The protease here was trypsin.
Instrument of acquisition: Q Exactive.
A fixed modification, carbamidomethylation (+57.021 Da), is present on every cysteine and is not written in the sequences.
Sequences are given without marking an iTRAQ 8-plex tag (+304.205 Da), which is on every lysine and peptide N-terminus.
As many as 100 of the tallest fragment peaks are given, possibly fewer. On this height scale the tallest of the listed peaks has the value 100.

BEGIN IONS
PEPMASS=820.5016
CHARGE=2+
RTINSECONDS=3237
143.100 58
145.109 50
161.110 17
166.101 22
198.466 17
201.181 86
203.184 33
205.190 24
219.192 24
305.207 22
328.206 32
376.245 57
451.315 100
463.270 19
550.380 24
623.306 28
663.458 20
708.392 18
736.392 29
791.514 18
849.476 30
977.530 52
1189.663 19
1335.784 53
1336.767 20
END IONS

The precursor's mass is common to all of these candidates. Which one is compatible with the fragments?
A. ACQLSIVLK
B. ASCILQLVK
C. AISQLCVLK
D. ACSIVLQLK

It's B: ASCILQLVK.

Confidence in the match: 0.99
Peaks accounted for: y(1) = 451.315 | b(1) = 376.245 | b(6) = 977.530 | b(5) = 849.476 | b(4) = 736.392 | b(3) = 623.306 | y(2) = 550.380 | whole tag = 305.207 | y(3) = 663.458 | b(8) = 1189.663 | b(2) = 463.270 | y(4) = 791.514 | a(4) = 708.392